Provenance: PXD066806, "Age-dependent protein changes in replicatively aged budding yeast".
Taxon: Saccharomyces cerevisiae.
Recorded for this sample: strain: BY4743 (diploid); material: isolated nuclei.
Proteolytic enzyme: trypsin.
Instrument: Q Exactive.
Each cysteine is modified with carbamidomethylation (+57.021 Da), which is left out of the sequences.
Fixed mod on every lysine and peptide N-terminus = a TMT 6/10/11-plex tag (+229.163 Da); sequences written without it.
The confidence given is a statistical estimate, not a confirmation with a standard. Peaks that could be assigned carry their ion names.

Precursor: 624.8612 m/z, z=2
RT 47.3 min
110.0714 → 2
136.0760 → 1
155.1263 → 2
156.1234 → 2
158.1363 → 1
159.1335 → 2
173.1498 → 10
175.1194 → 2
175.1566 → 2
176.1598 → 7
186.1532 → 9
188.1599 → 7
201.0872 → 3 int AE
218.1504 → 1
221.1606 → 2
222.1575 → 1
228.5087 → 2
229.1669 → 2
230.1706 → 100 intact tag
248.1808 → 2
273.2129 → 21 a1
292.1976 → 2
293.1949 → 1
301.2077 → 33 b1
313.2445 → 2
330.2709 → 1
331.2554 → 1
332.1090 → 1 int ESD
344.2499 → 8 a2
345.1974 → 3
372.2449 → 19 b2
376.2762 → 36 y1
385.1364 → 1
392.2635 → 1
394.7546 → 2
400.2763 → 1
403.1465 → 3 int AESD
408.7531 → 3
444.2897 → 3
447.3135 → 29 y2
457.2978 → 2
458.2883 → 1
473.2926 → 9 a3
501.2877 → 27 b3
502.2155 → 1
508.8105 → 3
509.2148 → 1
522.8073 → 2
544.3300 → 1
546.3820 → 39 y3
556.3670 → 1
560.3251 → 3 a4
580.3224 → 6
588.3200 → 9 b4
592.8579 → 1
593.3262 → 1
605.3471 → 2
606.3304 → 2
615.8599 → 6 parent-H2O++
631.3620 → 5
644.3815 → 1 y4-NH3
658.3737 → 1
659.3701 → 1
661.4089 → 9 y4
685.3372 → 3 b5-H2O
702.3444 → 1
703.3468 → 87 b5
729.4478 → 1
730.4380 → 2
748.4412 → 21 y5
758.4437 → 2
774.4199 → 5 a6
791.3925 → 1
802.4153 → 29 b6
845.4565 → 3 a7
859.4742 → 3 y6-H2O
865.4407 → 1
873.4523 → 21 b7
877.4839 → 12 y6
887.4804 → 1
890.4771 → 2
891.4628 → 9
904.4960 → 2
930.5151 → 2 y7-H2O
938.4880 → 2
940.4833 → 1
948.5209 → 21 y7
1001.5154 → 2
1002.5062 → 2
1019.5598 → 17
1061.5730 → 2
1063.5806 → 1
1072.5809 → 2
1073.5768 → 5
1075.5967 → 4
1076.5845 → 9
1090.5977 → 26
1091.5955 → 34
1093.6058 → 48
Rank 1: AAESDVAK
ID confidence: confident, 99%
PTMs: only the fixed ones | Chemical formula: C48[13C]8H95N11[15N]2O18 | Error: -3.9 ppm | Matched intensity: 66% | Cleavages seen: 7 of 7 | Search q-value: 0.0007 | Peptide ends: one end was not made by the enzyme | Residues whose order the peaks leave open: none